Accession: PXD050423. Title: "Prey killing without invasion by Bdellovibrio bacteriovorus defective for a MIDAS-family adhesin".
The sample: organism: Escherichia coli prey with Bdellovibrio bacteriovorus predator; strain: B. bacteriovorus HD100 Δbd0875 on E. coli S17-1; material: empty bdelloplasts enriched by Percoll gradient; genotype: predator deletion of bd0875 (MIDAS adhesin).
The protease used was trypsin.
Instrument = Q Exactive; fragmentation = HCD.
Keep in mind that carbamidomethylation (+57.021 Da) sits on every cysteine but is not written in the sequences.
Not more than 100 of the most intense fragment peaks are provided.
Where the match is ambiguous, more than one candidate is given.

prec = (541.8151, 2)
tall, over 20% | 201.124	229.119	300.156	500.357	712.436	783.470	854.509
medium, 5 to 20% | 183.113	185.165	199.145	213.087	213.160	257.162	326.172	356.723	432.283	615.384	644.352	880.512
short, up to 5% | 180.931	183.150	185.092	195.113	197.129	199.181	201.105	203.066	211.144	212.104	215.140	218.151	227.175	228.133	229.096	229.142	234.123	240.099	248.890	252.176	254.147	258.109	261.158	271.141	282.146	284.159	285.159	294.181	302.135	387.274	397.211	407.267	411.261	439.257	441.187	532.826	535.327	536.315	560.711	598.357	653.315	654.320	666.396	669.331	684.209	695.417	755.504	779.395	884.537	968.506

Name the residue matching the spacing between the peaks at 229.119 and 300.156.
They sit 71.037 apart, and that matches alanine (A) (residue mass 71.037).

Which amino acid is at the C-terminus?
Arginine (R)

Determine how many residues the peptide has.
The peptide has 10 residues.

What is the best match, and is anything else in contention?
DLAAPDIIVR
Confidence: 99%

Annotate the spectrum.
201.124 → a2
229.119 → b2
712.436 → y6
500.357 → y4
854.509 → y8
300.156 → b3
783.470 → y7
326.172 → internal-PDI
615.384 → y5
213.087 → internal-PD
356.723 → y6^2
185.165 → internal-IV-CO
213.160 → internal-IV
257.162 → y2-NH3
439.257 → internal-PDII
387.274 → y3
282.146 → b3-H2O
598.357 → y5-NH3
199.181 → internal-II-CO
695.417 → y6-NH3
397.211 → internal-APDI
227.175 → internal-II
185.092 → internal-PD-CO